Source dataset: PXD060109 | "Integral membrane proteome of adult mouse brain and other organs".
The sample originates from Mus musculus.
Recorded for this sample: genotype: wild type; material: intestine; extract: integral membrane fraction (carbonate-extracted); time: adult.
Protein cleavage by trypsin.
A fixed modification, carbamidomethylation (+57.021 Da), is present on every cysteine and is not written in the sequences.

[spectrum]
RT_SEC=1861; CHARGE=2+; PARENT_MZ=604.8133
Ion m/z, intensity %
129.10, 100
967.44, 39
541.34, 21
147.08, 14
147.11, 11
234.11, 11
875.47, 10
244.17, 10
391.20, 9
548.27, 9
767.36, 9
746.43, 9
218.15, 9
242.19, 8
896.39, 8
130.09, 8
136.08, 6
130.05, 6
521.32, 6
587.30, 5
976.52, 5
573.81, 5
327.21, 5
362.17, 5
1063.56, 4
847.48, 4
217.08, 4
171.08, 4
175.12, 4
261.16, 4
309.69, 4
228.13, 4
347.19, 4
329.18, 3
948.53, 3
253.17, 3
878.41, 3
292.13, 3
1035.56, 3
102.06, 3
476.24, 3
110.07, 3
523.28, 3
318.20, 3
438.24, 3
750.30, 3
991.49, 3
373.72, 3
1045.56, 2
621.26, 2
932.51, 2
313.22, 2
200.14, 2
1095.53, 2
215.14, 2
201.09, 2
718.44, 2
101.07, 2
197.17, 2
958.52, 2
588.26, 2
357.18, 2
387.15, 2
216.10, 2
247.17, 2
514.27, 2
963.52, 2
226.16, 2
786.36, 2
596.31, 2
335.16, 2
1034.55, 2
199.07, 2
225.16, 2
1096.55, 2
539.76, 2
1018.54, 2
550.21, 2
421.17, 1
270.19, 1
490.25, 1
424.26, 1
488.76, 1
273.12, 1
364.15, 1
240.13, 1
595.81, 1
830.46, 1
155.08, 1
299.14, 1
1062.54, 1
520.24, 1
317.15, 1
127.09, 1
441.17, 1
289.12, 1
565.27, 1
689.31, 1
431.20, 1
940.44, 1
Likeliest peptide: LKAEYQEEAK - 99%
Mods: none | Molecular formula: C53H85N13O19 | Monoisotopic mass: 1207.6085 Da | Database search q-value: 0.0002 | Source protein: Desmoplakin (Dsp, E9Q557) | Residues: 1342-1351 | Neutral mass: 1207.612 Da
Identified fragments: 101.07 [immonium Q], 102.06 [immonium E], 129.10 [y1-H2O+], 130.09 [y1-NH3+], 136.08 [immonium Y], 147.11 [y1+], 200.14 [y2-H2O+], 218.15 [y2+], 225.16 [b2-NH3+], 242.19 [b2+], 313.22 [b3+], 329.18 [y3-H2O+], 347.19 [y3+], 364.15 [internal-AEY], 387.15 [internal-QEE], 421.17 [internal-EYQ], 476.24 [y4+], 539.76 [y9-NH3++], 548.27 [y9++], 550.21 [internal-EYQE], 595.81 [precursor-H2O++], 596.31 [precursor-H2O++ M+1], 767.36 [y6+], 896.39 [y7+], 967.44 [y8+], 1095.53 [y9+]